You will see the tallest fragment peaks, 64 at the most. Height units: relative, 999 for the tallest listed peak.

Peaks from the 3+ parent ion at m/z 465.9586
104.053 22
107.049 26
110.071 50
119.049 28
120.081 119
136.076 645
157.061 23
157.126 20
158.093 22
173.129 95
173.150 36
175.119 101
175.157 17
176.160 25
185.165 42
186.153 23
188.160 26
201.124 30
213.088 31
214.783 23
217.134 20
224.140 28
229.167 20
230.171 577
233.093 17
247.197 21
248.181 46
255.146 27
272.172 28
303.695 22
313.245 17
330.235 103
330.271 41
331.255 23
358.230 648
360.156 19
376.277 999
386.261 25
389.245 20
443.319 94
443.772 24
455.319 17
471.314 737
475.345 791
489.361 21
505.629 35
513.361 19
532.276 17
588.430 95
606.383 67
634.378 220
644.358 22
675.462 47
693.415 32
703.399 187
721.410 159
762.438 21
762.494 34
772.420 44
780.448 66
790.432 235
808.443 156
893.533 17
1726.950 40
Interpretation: (tmt)-QLYSSLVK(tmt)
Match probability: 0.99
Mods: a TMT 6/10/11-plex tag on the N-terminus and a TMT 6/10/11-plex tag on K8; Calculated mass: 1394.8539 Da; Backbone bonds with an ion: 7 of 7; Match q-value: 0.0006; Taxon: Homo sapiens; Order taken from the database: none
Ion assignments: 136.076 [imm(Y)] | 173.129 [internal SL-CO] | 201.124 [internal SL] | 230.171 [whole tag] | 330.235 [a1] | 358.230 [b1] | 376.277 [y1] | 443.319 [a2] | 471.314 [b2] | 475.345 [y2] | 588.430 [y3] | 606.383 [a3] | 634.378 [b3] | 675.462 [y4] | 693.415 [a4] | 703.399 [b4-H2O] | 721.410 [b4] | 762.494 [y5] | 780.448 [a5] | 790.432 [b5-H2O] | 808.443 [b5]

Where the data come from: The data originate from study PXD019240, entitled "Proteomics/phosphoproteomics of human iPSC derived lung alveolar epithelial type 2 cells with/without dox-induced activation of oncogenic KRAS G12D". Sampled organism(s): Homo sapiens. Sample conditions: strain: iPSC line with NKX2-1 GFP and SFTPC tdTomato reporters; material: iPSC-derived alveolar epithelial type 2 cells; genotype: doxycycline-inducible KRAS G12D in AAVS1; extract: whole proteome; tmt mix: doxycycline vs vehicle. The sample was digested using trypsin. The instrument used was Q Exactive HF-X. Fragment m/z values are singly charged equivalents where a charge could be assigned, and as recorded otherwise.